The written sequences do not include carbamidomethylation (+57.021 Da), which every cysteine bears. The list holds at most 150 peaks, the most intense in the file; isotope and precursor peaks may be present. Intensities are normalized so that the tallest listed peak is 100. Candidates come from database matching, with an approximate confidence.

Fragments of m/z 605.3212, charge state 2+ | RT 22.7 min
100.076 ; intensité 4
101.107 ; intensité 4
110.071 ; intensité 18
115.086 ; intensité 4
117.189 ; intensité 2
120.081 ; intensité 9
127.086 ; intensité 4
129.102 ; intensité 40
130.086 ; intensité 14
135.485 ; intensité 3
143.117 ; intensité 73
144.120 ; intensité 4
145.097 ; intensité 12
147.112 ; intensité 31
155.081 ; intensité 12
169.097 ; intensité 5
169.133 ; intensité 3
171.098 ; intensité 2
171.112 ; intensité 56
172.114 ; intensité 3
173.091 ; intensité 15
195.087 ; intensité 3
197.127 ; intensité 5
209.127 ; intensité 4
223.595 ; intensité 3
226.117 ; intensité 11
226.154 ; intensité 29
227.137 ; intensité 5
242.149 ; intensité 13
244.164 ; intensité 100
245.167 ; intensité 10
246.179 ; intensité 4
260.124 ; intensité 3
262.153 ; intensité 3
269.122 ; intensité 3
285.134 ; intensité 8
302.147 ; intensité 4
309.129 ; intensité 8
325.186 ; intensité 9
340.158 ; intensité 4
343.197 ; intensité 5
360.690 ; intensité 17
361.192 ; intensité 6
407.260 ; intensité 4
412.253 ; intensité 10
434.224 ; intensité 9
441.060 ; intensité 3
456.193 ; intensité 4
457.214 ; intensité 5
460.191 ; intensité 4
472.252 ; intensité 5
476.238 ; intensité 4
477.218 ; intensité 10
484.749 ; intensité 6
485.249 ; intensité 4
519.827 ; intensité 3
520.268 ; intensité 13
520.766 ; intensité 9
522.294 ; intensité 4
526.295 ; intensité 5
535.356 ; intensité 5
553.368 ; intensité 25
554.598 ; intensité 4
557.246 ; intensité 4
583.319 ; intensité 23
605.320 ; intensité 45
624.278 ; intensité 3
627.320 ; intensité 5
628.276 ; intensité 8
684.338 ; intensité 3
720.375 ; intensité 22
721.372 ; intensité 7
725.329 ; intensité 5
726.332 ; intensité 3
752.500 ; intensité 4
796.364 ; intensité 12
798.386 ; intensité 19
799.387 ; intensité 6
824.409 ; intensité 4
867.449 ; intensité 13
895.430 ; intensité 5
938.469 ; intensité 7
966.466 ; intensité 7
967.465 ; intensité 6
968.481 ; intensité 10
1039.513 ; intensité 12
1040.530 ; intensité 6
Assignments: 147.112: y(1); 244.164: y(2); 412.253: y(4); 526.295: y(5); 583.319: y(6); 720.375: y(7); 360.690: y(7)^2+; 867.449: y(8); 434.224: y(8)^2+; 968.481: y(9); 484.749: y(9)^2+; 1039.513: y(10); 520.268: y(10)^2+; 171.112: b(2); 242.149: b(3); 343.197: b(4); 627.320: b(6); 684.338: b(7); 798.386: b(8); 895.430: b(9); 966.466: b(10); 129.102: y(1)-H2O; 130.086: y(1)-NH3; 226.154: y(2)-H2O; 227.137: y(2)-NH3; 476.238: y(9)-NH3^2+; 325.186: b(4)-H2O; 472.252: b(5)-H2O; 143.117: a(2); 605.320: p^2+; 145.097: int AT-CO; 155.081: int AT-H2O; 169.097: int PA; 173.091: int AT; 195.087: int HG; 269.122: int GNP; 285.134: int FH; 309.129: int HGN; 340.158: int GNPA; 456.193: int FHGN; 457.214: int ATFH; 101.107: K immonium; 110.071: H immonium; 120.081: F immonium; 144.120: a(2) 13C; 172.114: b(2) 13C; 245.167: y(2) 13C; 361.192: y(7)^2+ 13C; 485.249: y(9)^2+ 13C; 520.766: y(10)^2+ 13C; 721.372: y(7) 13C; 799.387: b(8) 13C; 967.465: b(10) 13C
Hits:
- AVATFHGNPAPK - 99%
Mods: none
Molecular formula: C55H84N16O15
Monoisotopic mass: 1208.6302 Da
Precursor mass error: -1.9 ppm
Bonds covered: 10 of 11
Observed mass: 1208.628 Da

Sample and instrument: The sample was digested using trypsin. The instrument in this experiment was Q Exactive; ions were fragmented by HCD.